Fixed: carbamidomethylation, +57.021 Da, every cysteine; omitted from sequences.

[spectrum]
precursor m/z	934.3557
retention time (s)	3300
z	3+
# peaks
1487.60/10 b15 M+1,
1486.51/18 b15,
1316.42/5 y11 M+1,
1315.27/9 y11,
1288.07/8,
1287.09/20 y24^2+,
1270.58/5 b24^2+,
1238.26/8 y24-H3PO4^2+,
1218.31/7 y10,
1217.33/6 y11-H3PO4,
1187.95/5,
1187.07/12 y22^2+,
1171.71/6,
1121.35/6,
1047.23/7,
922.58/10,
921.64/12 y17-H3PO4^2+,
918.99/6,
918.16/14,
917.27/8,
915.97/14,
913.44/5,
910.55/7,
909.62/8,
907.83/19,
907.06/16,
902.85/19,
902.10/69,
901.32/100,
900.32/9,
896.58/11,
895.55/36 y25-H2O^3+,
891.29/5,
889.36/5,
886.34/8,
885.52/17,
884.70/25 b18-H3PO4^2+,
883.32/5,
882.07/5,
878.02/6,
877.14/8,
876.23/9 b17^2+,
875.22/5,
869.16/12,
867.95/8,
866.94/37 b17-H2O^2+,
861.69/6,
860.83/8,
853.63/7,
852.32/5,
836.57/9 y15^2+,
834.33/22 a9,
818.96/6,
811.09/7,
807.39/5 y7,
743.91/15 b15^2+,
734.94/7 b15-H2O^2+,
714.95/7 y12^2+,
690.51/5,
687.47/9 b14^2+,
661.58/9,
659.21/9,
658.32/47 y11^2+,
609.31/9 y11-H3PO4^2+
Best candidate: VESLSDGSSHMAGDLPS(ph)DEDEGEDDK 0.90
PTMs: phosphorylation on S17 | Elemental formula: C107H166N29O55PS | Calculated monoisotopic mass: 2800.0542 Da | Mass error: -3.2 ppm | Explained intensity: 41% | From protein: Zinc finger and BTB domain-containing protein 18 (Zbtb18, Q9WUK6) | Protein positions: 141-166 | Order taken from the database: V1-E2, S3-L4, S5-M11, A12-D14, D18-E19, D20-D24, D25-K26

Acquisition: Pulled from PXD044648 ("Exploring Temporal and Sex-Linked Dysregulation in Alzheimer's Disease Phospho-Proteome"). The sample originates from Mus musculus. Global hippocampal phosphoproteome profiling of the 5XFAD familial Alzheimer's disease mouse model versus wild-type mice across three ages (three, six and nine months) with equal numbers of males and females. These runs belong to the nine-month time point. Proteolysis was carried out with trypsin. Fragmentation was carried out by CID, with LTQ Orbitrap Elite as the instrument. The fragment scans are low resolution (about ±0.5 m/z).